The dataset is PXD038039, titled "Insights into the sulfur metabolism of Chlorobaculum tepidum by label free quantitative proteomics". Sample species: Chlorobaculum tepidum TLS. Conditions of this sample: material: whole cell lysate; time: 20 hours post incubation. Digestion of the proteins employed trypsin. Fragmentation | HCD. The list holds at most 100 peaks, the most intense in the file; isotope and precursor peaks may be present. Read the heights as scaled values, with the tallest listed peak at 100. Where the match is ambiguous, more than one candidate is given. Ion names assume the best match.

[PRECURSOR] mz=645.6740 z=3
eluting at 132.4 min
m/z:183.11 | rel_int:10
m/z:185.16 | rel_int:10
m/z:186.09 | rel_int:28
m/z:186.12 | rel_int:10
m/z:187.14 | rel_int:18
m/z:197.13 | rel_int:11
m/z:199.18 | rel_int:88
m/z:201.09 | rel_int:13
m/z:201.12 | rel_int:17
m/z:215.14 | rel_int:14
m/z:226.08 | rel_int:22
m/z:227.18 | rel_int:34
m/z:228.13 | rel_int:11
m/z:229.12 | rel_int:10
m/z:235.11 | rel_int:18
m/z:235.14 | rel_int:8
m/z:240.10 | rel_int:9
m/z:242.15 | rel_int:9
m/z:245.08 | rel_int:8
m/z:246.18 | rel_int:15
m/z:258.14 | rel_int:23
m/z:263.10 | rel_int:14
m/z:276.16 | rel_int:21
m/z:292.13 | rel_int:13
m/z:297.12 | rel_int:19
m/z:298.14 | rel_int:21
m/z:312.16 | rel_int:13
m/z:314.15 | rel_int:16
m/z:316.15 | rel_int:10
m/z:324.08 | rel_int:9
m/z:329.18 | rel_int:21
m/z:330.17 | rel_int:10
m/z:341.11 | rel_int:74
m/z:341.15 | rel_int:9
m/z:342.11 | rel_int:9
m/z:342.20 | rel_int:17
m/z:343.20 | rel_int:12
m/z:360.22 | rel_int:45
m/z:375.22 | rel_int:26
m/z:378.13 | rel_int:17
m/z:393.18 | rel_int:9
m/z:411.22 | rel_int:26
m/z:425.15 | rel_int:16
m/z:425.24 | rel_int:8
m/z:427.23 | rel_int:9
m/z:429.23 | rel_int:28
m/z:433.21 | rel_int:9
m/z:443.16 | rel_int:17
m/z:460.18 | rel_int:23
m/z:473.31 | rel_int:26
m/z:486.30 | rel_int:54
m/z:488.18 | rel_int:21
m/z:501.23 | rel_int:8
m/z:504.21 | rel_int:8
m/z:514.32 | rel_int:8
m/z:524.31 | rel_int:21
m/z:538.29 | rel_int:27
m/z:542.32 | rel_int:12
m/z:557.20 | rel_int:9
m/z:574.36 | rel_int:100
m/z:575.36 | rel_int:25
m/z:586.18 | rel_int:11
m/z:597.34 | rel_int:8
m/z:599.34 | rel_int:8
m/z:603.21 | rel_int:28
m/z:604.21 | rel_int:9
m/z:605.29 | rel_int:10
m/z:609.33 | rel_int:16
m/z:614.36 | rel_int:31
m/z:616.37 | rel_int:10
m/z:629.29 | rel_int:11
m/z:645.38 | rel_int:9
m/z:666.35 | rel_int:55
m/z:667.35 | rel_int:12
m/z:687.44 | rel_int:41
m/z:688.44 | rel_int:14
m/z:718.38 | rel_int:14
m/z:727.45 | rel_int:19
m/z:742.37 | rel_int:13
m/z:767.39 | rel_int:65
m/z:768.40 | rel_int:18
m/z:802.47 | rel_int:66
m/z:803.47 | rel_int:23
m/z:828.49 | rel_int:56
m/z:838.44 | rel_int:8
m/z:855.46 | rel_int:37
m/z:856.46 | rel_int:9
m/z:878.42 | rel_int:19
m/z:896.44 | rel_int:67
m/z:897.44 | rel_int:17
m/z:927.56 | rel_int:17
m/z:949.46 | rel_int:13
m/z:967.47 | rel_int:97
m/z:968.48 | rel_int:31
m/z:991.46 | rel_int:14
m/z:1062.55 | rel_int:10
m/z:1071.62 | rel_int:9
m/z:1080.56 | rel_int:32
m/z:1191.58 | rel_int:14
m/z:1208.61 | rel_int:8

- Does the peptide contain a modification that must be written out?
  Modifications to report: none.

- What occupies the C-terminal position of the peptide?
  K, that is, lysine.

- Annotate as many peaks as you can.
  {"276.16": "y(2)", "375.22": "y(3)", "538.29": "y(4)", "609.33": "y(5)", "666.35": "y(6)", "767.39": "y(7)", "896.44": "y(8)", "967.47": "y(9)", "1080.56": "y(10)", "1208.61": "y(11)", "227.18": "b(2)", "342.20": "b(3)", "429.23": "b(4)", "542.32": "b(5)", "599.34": "b(6)", "855.46": "b(8)", "258.14": "y(2)-18", "878.42": "y(8)-18", "949.46": "y(9)-18", "1062.55": "y(10)-18", "1191.58": "y(11)-17", "411.22": "b(4)-18", "524.31": "b(5)-18", "838.44": "b(8)-17", "199.18": "a(2)", "514.32": "a(5)", "292.13": "GAY internal", "298.14": "IDS-18 internal", "314.15": "GQQ internal", "316.15": "IDS internal", "393.18": "TGAY internal", "427.23": "IGQQ internal", "667.35": "y(6) M+1", "768.40": "y(7) M+1", "856.46": "b(8) M+1", "897.44": "y(8) M+1", "968.48": "y(9) M+1"}

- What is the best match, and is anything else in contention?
  LIDSIGQQLAETGAYVEK (99%)

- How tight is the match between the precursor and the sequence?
  Calc. m/z 645.6738, error +0.3 ppm.

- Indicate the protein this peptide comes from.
  Protochlorophyllide oxidoreductase (CT1483, Q8KCD9), residues 27 to 44.

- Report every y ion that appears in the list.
  y2, y3, y4, y5, y6, y7, y8, y9, y10 and y11.

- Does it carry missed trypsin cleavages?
  No site was missed.